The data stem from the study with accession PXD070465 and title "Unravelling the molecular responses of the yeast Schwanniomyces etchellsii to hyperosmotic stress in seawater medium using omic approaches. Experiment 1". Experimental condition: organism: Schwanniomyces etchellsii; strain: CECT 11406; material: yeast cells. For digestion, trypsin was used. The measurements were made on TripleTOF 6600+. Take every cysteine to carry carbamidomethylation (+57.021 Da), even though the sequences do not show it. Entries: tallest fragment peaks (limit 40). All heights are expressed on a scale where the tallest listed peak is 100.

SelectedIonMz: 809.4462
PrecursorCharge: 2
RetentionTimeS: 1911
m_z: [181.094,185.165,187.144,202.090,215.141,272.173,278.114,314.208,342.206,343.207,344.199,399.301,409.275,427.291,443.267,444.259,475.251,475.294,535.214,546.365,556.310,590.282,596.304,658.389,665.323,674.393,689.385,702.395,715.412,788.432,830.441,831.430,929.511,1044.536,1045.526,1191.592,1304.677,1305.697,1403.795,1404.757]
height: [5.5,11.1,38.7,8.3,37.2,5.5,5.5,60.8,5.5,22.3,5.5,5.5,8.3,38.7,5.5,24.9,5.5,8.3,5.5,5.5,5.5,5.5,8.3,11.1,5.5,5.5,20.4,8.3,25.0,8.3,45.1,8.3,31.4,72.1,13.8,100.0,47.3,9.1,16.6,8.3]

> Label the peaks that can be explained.
mz,ion
187.144,a2+
215.141,b2+
314.208,b3+
343.207,y3+
409.275,b4-H2O+
427.291,b4+
444.259,y4+
596.304,y11++
658.389,y6+
689.385,b6+
715.412,y7+
830.441,y8+
929.511,y9+
1044.536,y10+
1191.592,y11+
1304.677,y12+

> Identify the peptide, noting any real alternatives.
1. TLVLFDVDGTLTPAR: 99%

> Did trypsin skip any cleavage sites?
No site was missed.

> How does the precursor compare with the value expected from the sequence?
+0.3 ppm, based on a calculated m/z of 809.4460.